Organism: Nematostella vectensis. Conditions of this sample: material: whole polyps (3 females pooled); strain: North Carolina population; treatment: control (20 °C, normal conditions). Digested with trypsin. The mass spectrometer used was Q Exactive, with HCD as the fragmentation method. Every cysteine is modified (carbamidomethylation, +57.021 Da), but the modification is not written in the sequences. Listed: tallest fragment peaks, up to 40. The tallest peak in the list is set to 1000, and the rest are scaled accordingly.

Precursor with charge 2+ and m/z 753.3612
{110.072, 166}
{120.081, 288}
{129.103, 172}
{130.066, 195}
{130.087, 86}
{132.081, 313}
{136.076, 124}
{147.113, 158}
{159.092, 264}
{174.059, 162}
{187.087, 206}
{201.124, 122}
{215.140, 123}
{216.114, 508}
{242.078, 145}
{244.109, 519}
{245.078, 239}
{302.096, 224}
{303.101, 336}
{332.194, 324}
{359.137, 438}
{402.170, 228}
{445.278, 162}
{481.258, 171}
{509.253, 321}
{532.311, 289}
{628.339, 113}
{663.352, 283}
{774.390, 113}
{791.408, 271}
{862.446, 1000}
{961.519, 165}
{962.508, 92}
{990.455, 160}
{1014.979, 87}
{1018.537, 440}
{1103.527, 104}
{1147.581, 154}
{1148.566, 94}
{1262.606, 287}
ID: GWDEGVAQMSLGQK
Est. probability: 0.99
PTMs: none
Share of listed intensity explained: 66%
Bond coverage: 11 of 13
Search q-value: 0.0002
Observed mass: 1504.708 Da
Order taken from the database: G1-W2, G12-Q13
Interpreted peaks: y1-18 at 129.10, y1-17 at 130.09, y1 at 147.11, imm W at 159.09, internal SL at 201.12, a2 at 216.11, b2 at 244.11, internal DE at 245.08, internal DEG at 302.10, y3 at 332.19, b3 at 359.14, y4 at 445.28, y9(2+) at 481.26, y5 at 532.31, y6 at 663.35, y7-17 at 774.39, y7 at 791.41, y8 at 862.45, y9 at 961.52, y10 at 1018.54, y11 at 1147.58, y12 at 1262.61